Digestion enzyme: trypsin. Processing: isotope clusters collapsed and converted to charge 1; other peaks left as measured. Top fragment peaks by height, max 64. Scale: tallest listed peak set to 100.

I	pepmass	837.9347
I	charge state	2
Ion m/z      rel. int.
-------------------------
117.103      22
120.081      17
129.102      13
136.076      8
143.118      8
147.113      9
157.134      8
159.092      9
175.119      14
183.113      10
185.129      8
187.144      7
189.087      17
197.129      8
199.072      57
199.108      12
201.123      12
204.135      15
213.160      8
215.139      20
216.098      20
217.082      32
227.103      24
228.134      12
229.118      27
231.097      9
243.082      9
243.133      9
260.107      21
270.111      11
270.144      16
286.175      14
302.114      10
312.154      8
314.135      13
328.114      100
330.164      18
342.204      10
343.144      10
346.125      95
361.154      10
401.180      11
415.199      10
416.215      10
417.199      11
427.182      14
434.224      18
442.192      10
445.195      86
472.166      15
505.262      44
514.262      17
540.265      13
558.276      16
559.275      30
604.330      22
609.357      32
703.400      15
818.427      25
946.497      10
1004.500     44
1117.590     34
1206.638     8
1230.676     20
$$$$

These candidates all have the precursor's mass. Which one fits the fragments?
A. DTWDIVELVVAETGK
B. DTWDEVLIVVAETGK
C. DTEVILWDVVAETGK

C, sequence DTEVILWDVVAETGK.

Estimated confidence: high
Explained peaks:
y1 147.113
y2 204.135
y4 434.224
y5 505.262
y6 604.330
y7 703.400
y8 818.427
y9 1004.500
y10 1117.590
y11 1230.676
b2 217.082
b3 346.125
b4 445.195
b5 558.276
y1-H2O 129.102
y4-H2O 416.215
y4-NH3 417.199
b2-H2O 199.072
b3-H2O 328.114
b4-H2O 427.182
b5-H2O 540.265
a2 189.087
EV-CO internal 201.123
VI internal 213.160
EV internal 229.118
TE internal 231.097
WD internal 302.114
TEV-H2O internal 312.154
TEV internal 330.164
EVI internal 342.204
WDV internal 401.180
LWD internal 415.199
immonium W 159.092